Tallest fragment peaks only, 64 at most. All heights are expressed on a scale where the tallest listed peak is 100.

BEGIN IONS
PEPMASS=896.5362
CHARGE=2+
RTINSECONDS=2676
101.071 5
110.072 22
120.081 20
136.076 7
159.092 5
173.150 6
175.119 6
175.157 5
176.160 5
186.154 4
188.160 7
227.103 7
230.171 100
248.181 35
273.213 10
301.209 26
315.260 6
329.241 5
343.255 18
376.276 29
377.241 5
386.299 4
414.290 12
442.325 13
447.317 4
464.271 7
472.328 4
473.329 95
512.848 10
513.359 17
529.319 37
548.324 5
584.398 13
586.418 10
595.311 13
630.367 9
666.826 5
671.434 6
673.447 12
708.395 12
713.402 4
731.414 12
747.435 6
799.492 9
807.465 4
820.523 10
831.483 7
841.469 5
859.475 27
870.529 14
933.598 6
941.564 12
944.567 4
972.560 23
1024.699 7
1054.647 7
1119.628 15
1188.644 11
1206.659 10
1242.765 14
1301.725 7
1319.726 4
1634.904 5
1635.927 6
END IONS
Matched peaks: y1 +K(+229.16) (376.276); y2 +P (473.329); y3 +L (586.418); y4 +S (673.447); y6 +LF (933.598); b1 +(+229.16)-A (301.209); b2 +I (414.290); b3 +D (529.319); b4 +T (630.367); b5 +T (731.414); b6 +Q (859.475); b7 +L (972.560); b8 +F (1119.628); b9 +S (1206.659); b5-H2O (713.402); b6-H2O (841.469); b9-H2O (1188.644); b10-H2O (1301.725); a1 (273.213); a2 (386.299); a6 (831.483); a7 (944.567); imm Q (101.071); imm F (120.081); intact tag (230.171)
Best hit: (+229.16)-AIDTTQLFSLPK(+229.16)
Certainty: almost certain
Other possibilities: none close
Modified residues: a TMT 6/10/11-plex tag on the N-terminus and a TMT 6/10/11-plex tag on K12
Formula: C77[13C]8H140N16[15N]2O23
Mass error: +1.7 ppm
Source protein: Phosphoenolpyruvate carboxykinase [GTP], mitochondrial (PCK2, Q16822)
Precursor neutral mass: 1791.058 Da
Order taken from the database: none

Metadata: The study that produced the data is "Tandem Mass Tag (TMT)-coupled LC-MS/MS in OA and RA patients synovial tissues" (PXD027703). organism=Homo sapiens. Sample conditions: run type: fraction series; material: synovial tissue; mixed groups: rheumatoid arthritis pools and osteoarthritis pools; extract: high pH reversed-phase peptide fraction. Digest: trypsin. MS instrument: Q Exactive | fragmentation: HCD.